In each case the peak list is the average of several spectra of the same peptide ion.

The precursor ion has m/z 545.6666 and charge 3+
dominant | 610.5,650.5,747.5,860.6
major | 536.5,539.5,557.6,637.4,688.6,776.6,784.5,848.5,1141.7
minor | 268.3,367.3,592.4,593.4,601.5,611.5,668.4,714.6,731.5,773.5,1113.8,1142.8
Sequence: RPALTVHPIGVPHLK
Certainty: fairly high, 90%
Alternative assignments: none in contention
Mods: none
Elemental formula: C76H127N23O17
Theoretical neutral mass: 1633.9780 Da
Labelled peaks: 860.6: y8, 650.5: y6, 610.5: a6, 688.6: b13(2+), 539.5: b5, 1141.7: b11, 593.4: y5, 1142.8: b11 13C

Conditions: Sample species: Zea mays. The method of fragmentation was HCD. Fragment m/z values are accurate only to about 0.5.